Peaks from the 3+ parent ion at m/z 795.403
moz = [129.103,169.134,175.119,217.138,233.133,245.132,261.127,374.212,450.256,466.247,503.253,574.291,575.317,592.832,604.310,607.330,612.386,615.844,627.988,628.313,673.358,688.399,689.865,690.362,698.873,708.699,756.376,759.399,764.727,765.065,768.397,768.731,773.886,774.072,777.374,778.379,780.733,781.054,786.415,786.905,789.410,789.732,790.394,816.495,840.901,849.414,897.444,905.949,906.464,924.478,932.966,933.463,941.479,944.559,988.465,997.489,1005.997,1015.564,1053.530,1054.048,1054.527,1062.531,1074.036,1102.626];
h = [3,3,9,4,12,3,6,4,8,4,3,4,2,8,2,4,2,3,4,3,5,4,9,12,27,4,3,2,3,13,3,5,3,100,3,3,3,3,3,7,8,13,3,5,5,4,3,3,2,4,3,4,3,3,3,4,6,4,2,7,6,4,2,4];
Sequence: M[Oxidation]ILEAIGEDPDREGLRETPAR (99%)
Mods: oxidation on M1
Calculated mass: 2383.1802 Da
Bond coverage: 11 of 20
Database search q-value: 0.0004
From protein: GTP cyclohydrolase 1 (folE, A0A1M6DG92)
Annotated peaks: 175.12 [y1]; 450.26 [y8^2]; 592.83 [y10^2]; 698.87 [y12^2]; 756.38 [y13^2]; 849.41 [y15^2]; 905.95 [y16^2]; 941.48 [y17^2]; 1006.00 [y18^2]; 1062.53 [y19^2]; 708.70 [y19^3]; 261.13 [b2]; 374.21 [b3]; 503.25 [b4]; 574.29 [b5]; 988.47 [b9]; 906.46 [b16^2]; 689.87 [y12-18^2]; 690.36 [y12-17^2]; 840.90 [y15-17^2]; 932.97 [y17-17^2]; 997.49 [y18-17^2]; 1053.53 [y19-18^2]; 897.44 [b16-18^2]; 233.13 [a2]; 774.07 [prec-64^3]; 789.73 [prec-17^3]; 933.46 [y17-17^2 iso1]

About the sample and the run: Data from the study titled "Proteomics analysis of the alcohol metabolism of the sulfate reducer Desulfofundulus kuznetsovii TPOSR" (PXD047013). The biological material was derived from Desulfofundulus sp. TPOSR. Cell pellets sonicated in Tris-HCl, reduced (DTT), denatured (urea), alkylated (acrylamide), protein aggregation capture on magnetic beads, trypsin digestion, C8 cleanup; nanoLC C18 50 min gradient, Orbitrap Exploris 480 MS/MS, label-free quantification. Conditions of this sample: strain: TPOSR (DSM 110707); genome: GCF_011393055.1; material: cells; treatment: lactate (20 mM) as electron donor; time: mid-exponential phase. Protein digestion was performed with trypsin. The spectra come from Orbitrap Exploris 480, and fragmentation was by HCD.